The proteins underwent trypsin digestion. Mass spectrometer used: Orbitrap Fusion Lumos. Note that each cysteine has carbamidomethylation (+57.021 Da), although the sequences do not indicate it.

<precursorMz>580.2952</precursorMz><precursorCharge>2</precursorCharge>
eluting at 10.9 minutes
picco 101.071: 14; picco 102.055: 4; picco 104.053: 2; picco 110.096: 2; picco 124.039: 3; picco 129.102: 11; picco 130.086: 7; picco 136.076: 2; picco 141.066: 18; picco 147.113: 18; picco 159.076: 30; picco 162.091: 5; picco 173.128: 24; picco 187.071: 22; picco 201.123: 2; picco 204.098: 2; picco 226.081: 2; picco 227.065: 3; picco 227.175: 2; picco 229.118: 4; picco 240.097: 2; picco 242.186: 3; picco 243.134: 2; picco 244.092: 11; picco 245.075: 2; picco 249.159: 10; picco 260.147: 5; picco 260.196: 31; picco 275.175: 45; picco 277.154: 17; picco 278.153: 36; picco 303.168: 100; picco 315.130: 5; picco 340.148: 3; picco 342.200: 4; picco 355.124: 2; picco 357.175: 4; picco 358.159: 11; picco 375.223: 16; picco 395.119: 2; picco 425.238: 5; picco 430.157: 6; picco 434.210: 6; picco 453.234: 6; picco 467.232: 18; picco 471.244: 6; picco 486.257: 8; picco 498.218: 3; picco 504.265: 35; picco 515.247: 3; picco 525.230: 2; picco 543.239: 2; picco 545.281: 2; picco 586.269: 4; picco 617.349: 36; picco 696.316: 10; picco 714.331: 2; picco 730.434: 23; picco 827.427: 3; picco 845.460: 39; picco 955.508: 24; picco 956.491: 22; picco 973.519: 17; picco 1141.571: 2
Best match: GEQDLIEDLK 99%
PTMs: none; Calculated mass: 1158.5768 Da; Bond coverage: 8 of 9; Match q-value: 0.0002
Fragment assignments: 101.071 -> imm(Q), 102.055 -> imm(E), 129.102 -> y1-18, 130.086 -> y1-17, 147.113 -> y1, 159.076 -> a2, 187.071 -> b2, 201.123 -> int DL-28, 227.065 -> int ED-18, 227.175 -> int LI, 229.118 -> int DL, 242.186 -> y2-18, 243.134 -> int IE, 244.092 -> int QD, 245.075 -> int ED, 260.196 -> y2, 315.130 -> b3, 340.148 -> int IED-18, 342.200 -> int DLI, 357.175 -> int QDL, 358.159 -> int IED, 375.223 -> y3, 430.157 -> b4, 471.244 -> int DLIE, 486.257 -> y4-18, 504.265 -> y4, 515.247 -> a5, 525.230 -> b5-18, 543.239 -> b5, 617.349 -> y5, 730.434 -> y6, 845.460 -> y7, 955.508 -> y8-18, 956.491 -> y8-17, 973.519 -> y8